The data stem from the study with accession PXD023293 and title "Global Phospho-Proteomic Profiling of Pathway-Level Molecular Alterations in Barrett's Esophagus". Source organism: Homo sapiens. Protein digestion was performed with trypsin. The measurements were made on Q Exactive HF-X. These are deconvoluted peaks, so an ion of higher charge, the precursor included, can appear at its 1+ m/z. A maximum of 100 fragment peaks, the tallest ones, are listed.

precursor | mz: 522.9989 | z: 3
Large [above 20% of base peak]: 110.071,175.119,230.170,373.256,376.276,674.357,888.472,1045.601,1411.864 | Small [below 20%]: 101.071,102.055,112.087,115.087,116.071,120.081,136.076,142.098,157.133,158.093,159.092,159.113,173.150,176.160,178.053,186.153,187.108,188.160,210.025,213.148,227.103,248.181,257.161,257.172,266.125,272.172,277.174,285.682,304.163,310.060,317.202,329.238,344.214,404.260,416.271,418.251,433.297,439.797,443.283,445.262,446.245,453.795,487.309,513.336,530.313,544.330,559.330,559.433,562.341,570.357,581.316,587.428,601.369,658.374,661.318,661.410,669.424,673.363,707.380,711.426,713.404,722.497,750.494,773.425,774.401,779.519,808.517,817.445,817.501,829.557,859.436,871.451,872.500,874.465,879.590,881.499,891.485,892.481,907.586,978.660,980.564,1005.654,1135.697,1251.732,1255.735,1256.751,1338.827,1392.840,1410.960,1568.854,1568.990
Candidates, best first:
- (tmt)-K(tmt)YGVVEGK(tmt): high, 90%
Elemental formula: C64[13C]12H126N13[15N]3O18 | Precursor mass error: -0.1 ppm | Protein's organism: Homo sapiens | Precursor neutral mass: 1565.975 Da | Order not shown by the fragments: none
Peak identities: tag ion at 230.170; y1 at 376.276; y3 at 562.341; y2 at 433.297; y4 at 661.410; imm(Y) at 136.076; b3²⁺ at 404.260; b4²⁺ at 453.795; b5 at 1005.654; y7 at 980.564; a1 at 559.433; b1 at 587.428; a2 at 722.497; y3-H2O at 544.330; y6 at 817.501; y2-NH3 at 416.271; imm(E) at 102.055; b2 at 750.494; a3 at 779.519